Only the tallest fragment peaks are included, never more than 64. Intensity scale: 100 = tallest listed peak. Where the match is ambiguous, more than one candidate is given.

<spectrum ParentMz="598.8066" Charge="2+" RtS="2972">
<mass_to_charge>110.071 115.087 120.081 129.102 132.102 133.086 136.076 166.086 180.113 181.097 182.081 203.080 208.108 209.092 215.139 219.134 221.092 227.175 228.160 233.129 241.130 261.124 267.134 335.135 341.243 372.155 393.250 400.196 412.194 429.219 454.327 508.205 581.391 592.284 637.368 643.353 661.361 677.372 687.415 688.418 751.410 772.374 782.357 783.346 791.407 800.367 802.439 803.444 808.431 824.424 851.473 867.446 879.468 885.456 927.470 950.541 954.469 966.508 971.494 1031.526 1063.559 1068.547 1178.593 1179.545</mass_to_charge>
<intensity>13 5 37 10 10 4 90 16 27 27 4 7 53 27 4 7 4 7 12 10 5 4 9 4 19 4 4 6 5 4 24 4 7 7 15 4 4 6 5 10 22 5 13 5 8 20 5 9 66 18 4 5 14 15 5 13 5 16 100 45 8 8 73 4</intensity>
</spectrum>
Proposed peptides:
#1 QPYGNTRITF [firm]
Mods: none
Molecular formula: C54H81N15O16
Monoisotopic mass: 1195.5986 Da
Bond coverage: 7 of 9
Protein match: NBPF family member NBPF3 (NBPF3, Q9H094)
Precursor neutral mass: 1195.599 Da
Stretches of unproven order: T6-I8
Ions assigned:
| m/z | ion |
|---|---|
| 971.494 | y8 |
| 136.076 | Y immonium |
| 808.431 | y7 |
| 208.108 | b2-H2O |
| 1031.526 | b9 |
| 120.081 | F immonium |
| 209.092 | b2-NH3 |
| 751.410 | y6 |
| 800.367 | b7-NH3 |
| 166.086 | y1 |
| 637.368 | y5 |
| 233.129 | internal PY-CO |
| 267.134 | y2 |
| 791.407 | y7-NH3 |
| 1068.547 | y9 |
| 400.196 | b7-H2O++ |
| 954.469 | y8-NH3 |
| 372.155 | b3-NH3 |
| 335.135 | internal YGN |
| 429.219 | internal GNTR |
| 215.139 | internal IT |
| 261.124 | internal PY |
| 221.092 | internal YG |

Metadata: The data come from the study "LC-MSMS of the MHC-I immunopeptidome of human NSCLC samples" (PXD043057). This sample is of Homo sapiens origin. Sample details: material: lung tumor tissue; clinical group: non-small cell lung carcinoma; extract: MHC class I immunoprecipitation (W6/32), eluted peptides. Peptides analyzed as is, no protease digest. Mass spectrometer: orbitrap.